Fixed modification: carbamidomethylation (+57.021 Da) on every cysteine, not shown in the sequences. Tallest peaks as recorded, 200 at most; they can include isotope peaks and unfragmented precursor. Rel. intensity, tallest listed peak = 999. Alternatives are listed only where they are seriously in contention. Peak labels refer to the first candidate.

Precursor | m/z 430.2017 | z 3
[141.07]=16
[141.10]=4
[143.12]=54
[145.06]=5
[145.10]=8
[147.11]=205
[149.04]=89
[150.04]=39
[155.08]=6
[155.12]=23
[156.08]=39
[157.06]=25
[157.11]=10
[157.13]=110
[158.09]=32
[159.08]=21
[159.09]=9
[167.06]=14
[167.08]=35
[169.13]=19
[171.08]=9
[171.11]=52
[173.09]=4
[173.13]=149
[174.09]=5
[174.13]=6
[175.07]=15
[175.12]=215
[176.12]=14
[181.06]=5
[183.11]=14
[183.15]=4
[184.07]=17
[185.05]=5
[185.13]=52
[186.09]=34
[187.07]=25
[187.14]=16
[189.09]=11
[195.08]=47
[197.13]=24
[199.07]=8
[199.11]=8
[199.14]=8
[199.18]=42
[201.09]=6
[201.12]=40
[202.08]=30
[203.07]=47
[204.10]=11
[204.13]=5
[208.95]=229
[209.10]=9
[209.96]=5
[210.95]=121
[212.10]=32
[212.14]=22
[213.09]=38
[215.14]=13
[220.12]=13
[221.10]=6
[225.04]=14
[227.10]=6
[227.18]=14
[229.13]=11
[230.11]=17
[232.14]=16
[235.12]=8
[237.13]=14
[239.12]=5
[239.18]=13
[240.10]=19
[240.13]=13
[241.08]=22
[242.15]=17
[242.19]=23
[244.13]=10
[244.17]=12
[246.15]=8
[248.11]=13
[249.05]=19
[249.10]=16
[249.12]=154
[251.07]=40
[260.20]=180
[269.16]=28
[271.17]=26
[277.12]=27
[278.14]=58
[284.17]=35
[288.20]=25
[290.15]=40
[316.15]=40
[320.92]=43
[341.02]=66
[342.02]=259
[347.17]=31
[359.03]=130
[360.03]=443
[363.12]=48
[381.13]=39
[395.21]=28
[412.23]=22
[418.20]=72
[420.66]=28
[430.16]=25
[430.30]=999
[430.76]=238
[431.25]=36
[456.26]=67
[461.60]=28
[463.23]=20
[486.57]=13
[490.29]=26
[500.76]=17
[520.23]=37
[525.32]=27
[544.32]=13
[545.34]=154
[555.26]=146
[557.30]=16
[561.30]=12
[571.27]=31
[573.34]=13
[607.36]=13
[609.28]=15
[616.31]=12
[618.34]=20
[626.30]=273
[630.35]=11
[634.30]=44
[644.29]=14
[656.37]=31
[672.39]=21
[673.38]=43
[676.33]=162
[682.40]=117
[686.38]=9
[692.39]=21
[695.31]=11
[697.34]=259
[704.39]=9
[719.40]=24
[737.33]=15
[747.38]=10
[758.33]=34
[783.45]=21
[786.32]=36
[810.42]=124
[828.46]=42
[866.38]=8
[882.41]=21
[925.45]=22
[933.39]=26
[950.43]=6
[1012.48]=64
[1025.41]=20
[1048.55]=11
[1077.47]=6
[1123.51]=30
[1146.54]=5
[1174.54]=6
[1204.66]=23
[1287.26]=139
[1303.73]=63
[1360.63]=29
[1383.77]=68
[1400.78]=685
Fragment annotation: 175.12 y1 +R | 290.15 y2 +D | 418.20 y3 +Q | 555.26 y4 +H | 278.14 y4^2 | 626.30 y5 +A | 697.34 y6 +A | 810.42 y7 +L | 925.45 y8 +D | 463.23 y8^2 | 1012.48 y9 +S | 571.27 y10^2 +E | 277.12 b2 +FE | 157.11 y1-18 | 158.09 y1-17 | 609.28 y5-17 | 1123.51 y10-18 | 249.12 a2 | 316.15 internal SDL | 176.12 y1 M+1
Rank 1: FESDLAAHQDR
Probability correct: 99%
Formula: C54H81N17O20
Precursor mass error: -0.9 ppm
Explained intensity: 19%
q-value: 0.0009
Precursor neutral mass: 1287.583 Da
Termini: one end was not made by the enzyme
Stretches of unproven order: none

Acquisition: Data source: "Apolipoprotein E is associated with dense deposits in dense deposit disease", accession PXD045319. Source organism: Homo sapiens. Sample details: material: laser-microdissected glomeruli (FFPE kidney biopsy); clinical group: C3 glomerulonephritis. Protease used: trypsin.